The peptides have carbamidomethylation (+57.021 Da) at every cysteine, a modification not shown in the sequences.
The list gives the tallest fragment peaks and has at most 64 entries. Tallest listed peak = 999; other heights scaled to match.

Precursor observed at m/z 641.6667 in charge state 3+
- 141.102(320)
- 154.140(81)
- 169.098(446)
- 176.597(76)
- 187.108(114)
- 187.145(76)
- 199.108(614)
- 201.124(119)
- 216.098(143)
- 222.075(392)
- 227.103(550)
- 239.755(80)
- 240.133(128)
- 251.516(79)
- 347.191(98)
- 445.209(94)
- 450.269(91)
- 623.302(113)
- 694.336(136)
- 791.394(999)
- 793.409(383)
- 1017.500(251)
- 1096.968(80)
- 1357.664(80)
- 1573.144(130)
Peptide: APAPLQTNLPEPAFEAEK
Certainty: confident, 99%
Lower-ranked matches: none
PTMs: none; Theoretical neutral mass: 1921.9785 Da; Precursor error: -0.1 ppm; Backbone bonds with an ion: 9 of 17; Order taken from the database: A1-P2, P4-L5, Q6-N8, P10-E11, F14-E15, A16-K18
Peak assignments: a2 (141.102); b2 (169.098); internal PE-CO (199.108); internal TN (216.098); internal PE (227.103); b3 (240.133); y3 (347.191); internal EPAF (445.209); b5 (450.269); y5 (623.302); y6 (694.336); y7 (791.394); b8 (793.409); y9 (1017.500)

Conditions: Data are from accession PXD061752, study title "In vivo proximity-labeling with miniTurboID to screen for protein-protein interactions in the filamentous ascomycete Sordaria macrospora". Species sampled: Sordaria macrospora. Recorded for this sample: material: mycelium, biotin affinity-enriched proteins; medium: Biomalt maize medium. Protease for the digest: trypsin. Acquired on Q Exactive HF. The software merged each recognised isotope cluster into one peak at charge 1.